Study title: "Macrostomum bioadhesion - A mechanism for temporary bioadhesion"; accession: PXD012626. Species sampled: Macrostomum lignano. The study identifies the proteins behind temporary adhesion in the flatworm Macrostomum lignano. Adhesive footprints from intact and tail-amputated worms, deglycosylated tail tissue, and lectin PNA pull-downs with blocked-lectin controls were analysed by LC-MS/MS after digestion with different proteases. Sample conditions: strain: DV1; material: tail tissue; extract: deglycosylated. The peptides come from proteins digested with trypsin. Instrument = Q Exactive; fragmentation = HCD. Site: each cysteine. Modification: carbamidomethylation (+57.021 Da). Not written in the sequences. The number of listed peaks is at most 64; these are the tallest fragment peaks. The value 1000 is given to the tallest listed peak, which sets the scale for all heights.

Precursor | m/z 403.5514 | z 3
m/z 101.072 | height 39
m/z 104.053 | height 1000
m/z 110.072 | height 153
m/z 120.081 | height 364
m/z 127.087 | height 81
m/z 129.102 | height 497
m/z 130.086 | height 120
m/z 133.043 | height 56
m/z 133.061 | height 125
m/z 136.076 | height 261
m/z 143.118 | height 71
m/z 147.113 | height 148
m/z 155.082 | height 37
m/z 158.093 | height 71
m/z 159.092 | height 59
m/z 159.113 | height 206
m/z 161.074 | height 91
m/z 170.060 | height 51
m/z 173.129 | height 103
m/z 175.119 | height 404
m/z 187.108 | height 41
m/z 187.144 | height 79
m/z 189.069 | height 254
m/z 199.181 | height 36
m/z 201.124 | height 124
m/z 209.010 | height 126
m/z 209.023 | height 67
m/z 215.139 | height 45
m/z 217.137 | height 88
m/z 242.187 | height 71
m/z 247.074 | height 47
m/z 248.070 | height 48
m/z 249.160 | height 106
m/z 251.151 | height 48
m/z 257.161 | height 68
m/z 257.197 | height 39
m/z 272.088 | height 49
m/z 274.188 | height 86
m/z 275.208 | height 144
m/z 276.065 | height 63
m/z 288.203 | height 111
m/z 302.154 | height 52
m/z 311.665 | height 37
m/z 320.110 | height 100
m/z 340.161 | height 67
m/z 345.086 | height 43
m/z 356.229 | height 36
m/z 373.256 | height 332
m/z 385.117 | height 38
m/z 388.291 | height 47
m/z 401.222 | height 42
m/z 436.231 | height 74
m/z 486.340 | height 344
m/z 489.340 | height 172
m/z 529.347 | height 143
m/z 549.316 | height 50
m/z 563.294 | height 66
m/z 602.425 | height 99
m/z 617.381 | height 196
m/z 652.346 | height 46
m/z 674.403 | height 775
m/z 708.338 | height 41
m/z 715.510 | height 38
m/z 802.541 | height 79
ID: MDCSLLTLKK
Confidence: 99%
Mods: only the fixed ones; Precursor mass error: +1.6 ppm; Cleavages seen: 8 of 9; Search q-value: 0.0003; Residues whose order the peaks leave open: M1-D2
Annotated peaks:
m/z 101.072 | height 39 | ann ?
m/z 104.053 | height 1000 | ann imm(M)
m/z 110.072 | height 153 | ann ?
m/z 120.081 | height 364 | ann ?
m/z 127.087 | height 81 | ann ?
m/z 129.102 | height 497 | ann y1-H2O
m/z 130.086 | height 120 | ann y1-NH3
m/z 133.043 | height 56 | ann imm(C(cam))
m/z 133.061 | height 125 | ann ?
m/z 136.076 | height 261 | ann ?
m/z 143.118 | height 71 | ann ?
m/z 147.113 | height 148 | ann y1
m/z 155.082 | height 37 | ann ?
m/z 158.093 | height 71 | ann ?
m/z 159.092 | height 59 | ann ?
m/z 159.113 | height 206 | ann ?
m/z 161.074 | height 91 | ann ?
m/z 170.060 | height 51 | ann ?
m/z 173.129 | height 103 | ann ?
m/z 175.119 | height 404 | ann ?
m/z 187.108 | height 41 | ann ?
m/z 187.144 | height 79 | ann ?
m/z 189.069 | height 254 | ann ?
m/z 199.181 | height 36 | ann ?
m/z 201.124 | height 124 | ann ?
m/z 209.010 | height 126 | ann ?
m/z 209.023 | height 67 | ann ?
m/z 215.139 | height 45 | ann ?
m/z 217.137 | height 88 | ann ?
m/z 242.187 | height 71 | ann ?
m/z 247.074 | height 47 | ann b2
m/z 248.070 | height 48 | ann ?
m/z 249.160 | height 106 | ann ?
m/z 251.151 | height 48 | ann ?
m/z 257.161 | height 68 | ann ?
m/z 257.197 | height 39 | ann y2-H2O
m/z 272.088 | height 49 | ann ?
m/z 274.188 | height 86 | ann ?
m/z 275.208 | height 144 | ann y2
m/z 276.065 | height 63 | ann ?
m/z 288.203 | height 111 | ann ?
m/z 302.154 | height 52 | ann ?
m/z 311.665 | height 37 | ann ?
m/z 320.110 | height 100 | ann ?
m/z 340.161 | height 67 | ann ?
m/z 345.086 | height 43 | ann ?
m/z 356.229 | height 36 | ann ?
m/z 373.256 | height 332 | ann ?
m/z 385.117 | height 38 | ann ?
m/z 388.291 | height 47 | ann y3
m/z 401.222 | height 42 | ann ?
m/z 436.231 | height 74 | ann ?
m/z 486.340 | height 344 | ann ?
m/z 489.340 | height 172 | ann y4
m/z 529.347 | height 143 | ann ?
m/z 549.316 | height 50 | ann ?
m/z 563.294 | height 66 | ann ?
m/z 602.425 | height 99 | ann y5
m/z 617.381 | height 196 | ann ?
m/z 652.346 | height 46 | ann ?
m/z 674.403 | height 775 | ann ?
m/z 708.338 | height 41 | ann ?
m/z 715.510 | height 38 | ann y6
m/z 802.541 | height 79 | ann y7